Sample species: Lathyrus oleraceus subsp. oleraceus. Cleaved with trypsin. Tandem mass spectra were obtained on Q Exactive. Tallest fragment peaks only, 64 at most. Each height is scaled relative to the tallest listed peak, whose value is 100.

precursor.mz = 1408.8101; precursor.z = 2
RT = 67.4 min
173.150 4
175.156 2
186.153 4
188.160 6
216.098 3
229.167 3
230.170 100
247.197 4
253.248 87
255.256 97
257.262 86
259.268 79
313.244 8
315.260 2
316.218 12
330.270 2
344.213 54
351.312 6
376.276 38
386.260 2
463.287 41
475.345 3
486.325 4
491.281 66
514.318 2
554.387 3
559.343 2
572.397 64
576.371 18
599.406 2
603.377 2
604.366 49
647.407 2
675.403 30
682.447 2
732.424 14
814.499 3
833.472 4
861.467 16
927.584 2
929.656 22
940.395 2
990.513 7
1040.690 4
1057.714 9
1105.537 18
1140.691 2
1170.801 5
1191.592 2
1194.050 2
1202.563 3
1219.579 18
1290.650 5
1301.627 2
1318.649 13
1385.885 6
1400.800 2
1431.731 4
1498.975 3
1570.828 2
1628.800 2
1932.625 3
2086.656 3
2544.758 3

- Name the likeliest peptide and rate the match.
  [TMT6plex]-NFLAGEEDNVISQIQK[TMT6plex]PVK[TMT6plex] (99%)

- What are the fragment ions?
  internal SQ 216.098 | whole tag 230.170 | a1+ 316.218 | b1+ 344.213 | y1+ 376.276 | a2+ 463.287 | y2+ 475.345 | internal QK[TMT6plex] 486.325 | b2+ 491.281 | y3-H2O+ 554.387 | y3+ 572.397 | a3+ 576.371 | internal IQK[TMT6plex] 599.406 | b3+ 604.366 | a4+ 647.407 | b4+ 675.403 | internal QK[TMT6plex]PV 682.447 | b5+ 732.424 | a6+ 833.472 | b6+ 861.467 | y4+ 929.656 | b7+ 990.513 | y5-NH3+ 1040.690 | y5+ 1057.714 | b8+ 1105.537 | y6+ 1170.801 | a9+ 1191.592 | b9-NH3+ 1202.563 | b9+ 1219.579 | a10+ 1290.650 | b10-NH3+ 1301.627 | b10+ 1318.649 | y8+ 1385.885 | b11+ 1431.731 | y9+ 1498.975 | b13-H2O+ 1628.800

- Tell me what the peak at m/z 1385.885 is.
  Assignment for m/z 1385.885: y8+, i.e. the last 8 residues (SQIQKPVK), charge 1+.

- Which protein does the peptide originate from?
  Cupin type-1 domain-containing protein (KIW84_050650, A0A9D5AEW2, Pisum sativum), residues 396 to 414; number of other genes with the same peptide: 2.